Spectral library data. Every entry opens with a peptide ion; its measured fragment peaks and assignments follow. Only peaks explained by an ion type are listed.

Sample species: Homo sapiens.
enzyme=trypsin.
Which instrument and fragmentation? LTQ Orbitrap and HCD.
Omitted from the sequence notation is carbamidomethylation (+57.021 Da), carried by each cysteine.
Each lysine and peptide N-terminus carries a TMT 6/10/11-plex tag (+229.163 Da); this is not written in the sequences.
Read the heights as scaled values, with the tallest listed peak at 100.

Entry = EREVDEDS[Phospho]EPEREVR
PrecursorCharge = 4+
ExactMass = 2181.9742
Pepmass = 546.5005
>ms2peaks
102.055 / 11 immonium E;
175.119 / 18 y1;
230.170 / 14 tag ion;
274.187 / 23 y2;
280.169 / 11 y4++;
344.145 / 9 internal-EVD;
384.703 / 10 y6-NH3++;
393.217 / 58 y6++;
429.729 / 37 b5++;
498.284 / 10 b2-NH3;
522.006 / 95 p-H3PO4++++;
522.257 / 100 p-H3PO4++++ isotope;
551.765 / 21 b7++;
586.276 / 11 b8-H3PO4++;
614.282 / 23 y10-H3PO4++;
627.329 / 9 b3-NH3;
650.795 / 25 b9-H3PO4++;
671.798 / 8 y11-H3PO4++;
672.297 / 11 y11-H3PO4++ isotope
$$$$
Match confidence: 99%

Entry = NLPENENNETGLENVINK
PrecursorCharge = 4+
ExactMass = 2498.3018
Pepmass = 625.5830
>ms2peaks
102.055 / 6 immonium E;
226.082 / 7 internal-EN-H2O;
227.103 / 5 internal-PE;
230.170 / 28 tag ion;
244.092 / 12 internal-EN;
344.213 / 14 b1;
376.275 / 29 y1;
429.302 / 14 a2;
457.297 / 67 b2;
473.293 / 10 y2-NH3;
490.318 / 100 y2;
603.402 / 54 y3;
655.396 / 6 a4;
683.390 / 23 b4;
797.433 / 16 b5;
926.475 / 9 b6;
945.558 / 4 y6;
1023.484 / 4 b7-NH3
$$$$
Match confidence: 99%